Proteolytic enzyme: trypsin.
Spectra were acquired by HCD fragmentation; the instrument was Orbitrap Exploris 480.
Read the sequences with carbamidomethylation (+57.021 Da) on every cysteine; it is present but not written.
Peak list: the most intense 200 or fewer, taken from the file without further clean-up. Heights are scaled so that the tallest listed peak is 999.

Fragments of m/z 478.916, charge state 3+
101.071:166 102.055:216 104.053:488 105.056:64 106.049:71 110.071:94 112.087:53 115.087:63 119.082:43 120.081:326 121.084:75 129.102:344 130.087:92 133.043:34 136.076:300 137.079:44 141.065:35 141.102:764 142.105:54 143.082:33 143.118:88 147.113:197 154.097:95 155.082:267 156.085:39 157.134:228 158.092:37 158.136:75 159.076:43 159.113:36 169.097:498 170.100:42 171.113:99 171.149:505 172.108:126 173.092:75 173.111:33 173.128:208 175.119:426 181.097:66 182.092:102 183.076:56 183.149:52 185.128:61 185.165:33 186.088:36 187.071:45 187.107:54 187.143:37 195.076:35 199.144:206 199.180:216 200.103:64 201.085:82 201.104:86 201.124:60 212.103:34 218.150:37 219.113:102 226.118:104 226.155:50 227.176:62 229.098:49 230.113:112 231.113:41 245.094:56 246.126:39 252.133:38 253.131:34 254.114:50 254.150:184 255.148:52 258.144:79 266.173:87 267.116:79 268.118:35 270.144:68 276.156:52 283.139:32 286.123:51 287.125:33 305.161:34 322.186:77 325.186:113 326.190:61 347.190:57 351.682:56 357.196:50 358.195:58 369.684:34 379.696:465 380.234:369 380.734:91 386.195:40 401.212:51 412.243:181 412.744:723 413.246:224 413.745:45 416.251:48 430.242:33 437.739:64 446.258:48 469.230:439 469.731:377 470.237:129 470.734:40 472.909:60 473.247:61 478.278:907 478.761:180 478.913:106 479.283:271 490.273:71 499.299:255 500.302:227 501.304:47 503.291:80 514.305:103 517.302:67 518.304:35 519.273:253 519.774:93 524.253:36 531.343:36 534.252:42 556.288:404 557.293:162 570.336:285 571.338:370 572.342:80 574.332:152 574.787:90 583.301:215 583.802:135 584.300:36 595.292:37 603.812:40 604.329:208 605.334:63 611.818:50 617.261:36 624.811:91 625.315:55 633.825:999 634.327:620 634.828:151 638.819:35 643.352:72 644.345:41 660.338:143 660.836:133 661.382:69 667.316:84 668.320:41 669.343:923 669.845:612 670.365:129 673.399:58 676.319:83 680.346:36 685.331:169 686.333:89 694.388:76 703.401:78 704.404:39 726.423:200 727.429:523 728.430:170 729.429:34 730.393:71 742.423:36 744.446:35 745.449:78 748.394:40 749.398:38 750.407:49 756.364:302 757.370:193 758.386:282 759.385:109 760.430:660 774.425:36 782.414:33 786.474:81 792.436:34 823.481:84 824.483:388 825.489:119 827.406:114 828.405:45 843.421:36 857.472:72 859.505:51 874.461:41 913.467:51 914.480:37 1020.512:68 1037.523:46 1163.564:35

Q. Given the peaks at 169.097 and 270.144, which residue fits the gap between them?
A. The distance between the peaks is 101.047, which fits the residue mass of threonine (T), 101.048.

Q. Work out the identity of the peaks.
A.
175.119 → y1
266.173 → y4²⁺
437.739 → y7²⁺
519.273 → y8²⁺
583.301 → y9²⁺
633.825 → y10²⁺
669.343 → y11²⁺
169.097 → b2
270.144 → b3
158.092 → y1-NH3
514.305 → y4-NH3
643.352 → y5-NH3
742.423 → y6-NH3
1020.512 → y8-NH3
574.787 → y9-NH3²⁺
660.338 → y11-H2O²⁺
252.133 → b3-H2O
141.102 → a2
472.909 → prec-H2O³⁺
478.913 → prec³⁺
101.071 → immonium Q
102.055 → immonium E
112.087 → immonium R-NH3
136.076 → immonium Y
137.079 → immonium Y 13C
142.105 → a2 13C
170.100 → b2 13C
473.247 → prec-H2O³⁺ 13C
519.774 → y8²⁺ 13C
583.802 → y9²⁺ 13C
584.300 → y9²⁺ 13C2
634.327 → y10²⁺ 13C
634.828 → y10²⁺ 13C2
660.836 → y11-H2O²⁺ 13C
669.845 → y11²⁺ 13C

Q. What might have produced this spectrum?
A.
#1 PATQYDVESIRR | 0.99

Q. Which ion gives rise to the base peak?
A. Assignment for m/z 633.825: y10²⁺, i.e. the last 10 residues (TQYDVESIRR), charge 2+.

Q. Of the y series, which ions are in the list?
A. y1, y4, y7, y8, y9, y10 and y11.

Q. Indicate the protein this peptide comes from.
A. Cysteine desulfurase (sufS1, Q1MG57, Rhizobium johnstonii), residues 6 to 17; it is shared, with other genes numbering 1.